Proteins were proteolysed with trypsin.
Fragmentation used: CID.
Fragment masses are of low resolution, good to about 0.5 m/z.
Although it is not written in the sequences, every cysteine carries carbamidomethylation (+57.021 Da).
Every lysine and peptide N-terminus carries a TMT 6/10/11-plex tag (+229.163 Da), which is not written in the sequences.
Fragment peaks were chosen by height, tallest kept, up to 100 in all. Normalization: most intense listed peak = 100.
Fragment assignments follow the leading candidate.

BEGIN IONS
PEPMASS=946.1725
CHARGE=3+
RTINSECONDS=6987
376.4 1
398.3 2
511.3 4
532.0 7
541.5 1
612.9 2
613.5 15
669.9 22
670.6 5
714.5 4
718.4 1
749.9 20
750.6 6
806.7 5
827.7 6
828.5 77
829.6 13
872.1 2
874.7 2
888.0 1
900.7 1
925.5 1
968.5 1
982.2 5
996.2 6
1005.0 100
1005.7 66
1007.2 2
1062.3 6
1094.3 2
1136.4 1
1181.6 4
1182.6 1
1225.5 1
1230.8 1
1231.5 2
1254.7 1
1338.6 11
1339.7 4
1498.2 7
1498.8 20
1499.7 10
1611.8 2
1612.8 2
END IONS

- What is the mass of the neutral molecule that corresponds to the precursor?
  First m/z − 1.00728, then × 3: 2835.496 Da.

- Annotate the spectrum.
  b8++ at 532.0; b9++ at 613.5; b10++ at 669.9; y4 at 714.5; y11++ at 749.9; y12++ at 806.7; b6 or b13++ at 828.5; b16++ at 982.2; y15-H2O++ at 996.2; y15++ at 1005.0; b17++ at 1062.3; y8 at 1181.6; y8 13C at 1182.6; b20++ at 1231.5; b10 at 1338.6; b10 13C at 1339.7; y11 at 1498.8; y11 13C at 1499.7; y12 at 1611.8; y12 13C at 1612.8

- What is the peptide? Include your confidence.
  #1 VLVTADPHYIPGYSGYCPQLK 99%

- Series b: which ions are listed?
  b8, b9, b10, b16, b17 and b20.

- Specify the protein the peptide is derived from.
  Ciliary microtubule inner protein 2B (cimip2b, A0A671Y8A8), residues 11 to 31.

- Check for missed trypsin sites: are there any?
  Zero missed sites.

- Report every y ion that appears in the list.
  y4, y8, y11, y12 and y15.